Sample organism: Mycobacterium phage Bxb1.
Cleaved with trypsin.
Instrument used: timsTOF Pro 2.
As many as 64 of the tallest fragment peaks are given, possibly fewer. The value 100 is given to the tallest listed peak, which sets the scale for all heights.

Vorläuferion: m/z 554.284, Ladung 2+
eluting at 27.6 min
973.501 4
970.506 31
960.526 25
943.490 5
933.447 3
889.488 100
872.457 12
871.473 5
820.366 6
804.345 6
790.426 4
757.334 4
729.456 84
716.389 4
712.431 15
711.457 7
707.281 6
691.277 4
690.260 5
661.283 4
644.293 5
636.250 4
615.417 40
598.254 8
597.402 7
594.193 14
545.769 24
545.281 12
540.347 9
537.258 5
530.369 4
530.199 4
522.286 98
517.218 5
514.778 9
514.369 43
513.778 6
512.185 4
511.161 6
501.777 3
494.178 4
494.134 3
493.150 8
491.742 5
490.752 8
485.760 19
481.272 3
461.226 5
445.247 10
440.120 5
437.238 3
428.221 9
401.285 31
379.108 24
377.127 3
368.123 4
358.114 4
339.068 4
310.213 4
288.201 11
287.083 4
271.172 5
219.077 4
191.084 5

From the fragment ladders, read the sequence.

A precursor at m/z 554.284 with charge 2+ means a neutral mass of 1106.553 Da.

y series, C-terminal residue first, counted from water plus a proton (19.018):
y2 288.201: +269.183 = a gap consistent with L/I + R
y3 401.285: +113.084 = L/I
y4 514.369: +113.084 = L/I
y5 615.417: +101.048 = T
y6 729.456: +114.039 = N
y7 889.488: +160.032 = C(+57.02)
y8 960.526: +71.038 = A
MH+ exceeds the last y ion by 147.03, corresponding to M(+15.99)

Reading the b ions from the N-terminus, with a proton (1.007) as the start:
b2 219.077: +218.070 = a gap consistent with A + M(+15.99), or M + S
b3 379.108: +160.031 = C(+57.02)
b4 493.150: +114.042 = N
b5 594.193: +101.043 = T
b6 707.281: +113.088 = L/I
b7 820.366: +113.085 = L/I
b8 933.447: +113.081 = L/I
Taking water and the last b ion from MH+ leaves 156.10 = R

Sequence matched: M(+15.99)AC(+57.02)NTLLLR (theoretical mass 1106.558 Da). The ladders do not distinguish L from I.

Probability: 99%
What each peak is:
y2+ +LR: 288.201
y3+ +L: 401.285
y4+ +L: 514.369
y5+ +T: 615.417
y6+ +N: 729.456
y7+ +C(+57.02): 889.488
y7++: 445.247
y8+ +A: 960.526
b2+ +M(+15.99)A: 219.077
b3+ +C(+57.02): 379.108
b4+ +N: 493.150
b5+ +T: 594.193
b6+ +L: 707.281
b7+ +L: 820.366
b8+ +L: 933.447
y2-NH3+: 271.172
y5-H2O+: 597.402
y6-NH3+: 712.431
y7-H2O+: 871.473
y7-NH3+: 872.457
y8-NH3+: 943.490
b5-CH4SO+: 530.199
b6-NH3+: 690.260
a2+: 191.084
parent-CH4SO++: 522.286
parent-H2O++: 545.281
parent-NH3++: 545.769